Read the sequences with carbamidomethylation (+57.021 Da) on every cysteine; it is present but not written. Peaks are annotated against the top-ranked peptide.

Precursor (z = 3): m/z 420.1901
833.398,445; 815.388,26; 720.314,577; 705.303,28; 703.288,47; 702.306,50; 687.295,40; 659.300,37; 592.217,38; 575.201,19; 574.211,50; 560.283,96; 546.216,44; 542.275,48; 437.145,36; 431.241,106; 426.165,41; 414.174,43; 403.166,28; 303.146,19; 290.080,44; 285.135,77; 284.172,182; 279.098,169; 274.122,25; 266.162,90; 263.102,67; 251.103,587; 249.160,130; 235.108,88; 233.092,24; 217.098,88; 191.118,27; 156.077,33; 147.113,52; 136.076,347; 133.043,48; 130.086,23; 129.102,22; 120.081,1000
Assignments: 147.113 (y1 +K); 284.172 (y2 +H); 431.241 (y3 +F); 560.283 (y4 +E); 720.314 (y5 +C); 833.398 (y6 +L); 263.102 (b2 +FD); 426.165 (b3 +Y); 129.102 (y1-H2O); 130.086 (y1-NH3); 266.162 (y2-H2O); 542.275 (y4-H2O); 702.306 (y5-H2O); 703.288 (y5-NH3); 815.388 (y6-H2O); 235.108 (a2); 251.103 (internal-DY-CO); 274.122 (internal-LC); 279.098 (internal-DY); 285.135 (internal-FH); 290.080 (internal-CE); 403.166 (internal-LCE); 574.211 (internal-CEFH); 120.081 (imm(F)); 133.043 (imm(C(cam))); 136.076 (imm(Y))
Match: FDYLCEFHK
Confidence in the match: confident
PTMs: only the fixed ones; Molecular formula: C59H79N13O16S; Residues whose order the peaks leave open: F1-D2

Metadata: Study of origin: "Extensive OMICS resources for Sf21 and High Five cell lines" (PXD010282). Organisms in this study: Spodoptera frugiperda and Trichoplusia ni. Enzyme used for proteolysis: trypsin. The software merged each recognised isotope cluster into one peak at charge 1.